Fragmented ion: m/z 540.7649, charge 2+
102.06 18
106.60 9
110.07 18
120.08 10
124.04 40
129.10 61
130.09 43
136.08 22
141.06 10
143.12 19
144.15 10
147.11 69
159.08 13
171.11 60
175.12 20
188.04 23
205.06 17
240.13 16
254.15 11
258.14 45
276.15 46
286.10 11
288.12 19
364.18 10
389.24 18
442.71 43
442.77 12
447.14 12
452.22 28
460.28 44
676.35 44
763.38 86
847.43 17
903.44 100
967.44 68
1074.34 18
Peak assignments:
ion	m/z
y9-CH4SO	903.44
y7	763.38
y1	147.11
y9	967.44
y1-H2O	129.10
b2	171.11
y2	276.15
y2-H2O	258.14
y6	676.35
y4	460.28
y1-NH3	130.09
a2	143.12
internal-SEA	288.12
y3	389.24
imm. E	102.06
internal-GM[+15.9949]	205.06
b3-CH4SO	254.15
Assignment: LGM[+15.9949]SSEALEK
Assignment confidence: confident
Theoretical neutral mass: 1079.5169 Da | Intensity explained: 69% | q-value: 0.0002 | Source protein: Trigger factor (tig, A0AA87TGH7) | Neutral mass: 1079.515 Da | Order taken from the database: S5-E6

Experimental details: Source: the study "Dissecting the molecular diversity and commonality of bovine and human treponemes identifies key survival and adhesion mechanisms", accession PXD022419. Proteolytic enzyme: trypsin. These spectra were measured on Q Exactive.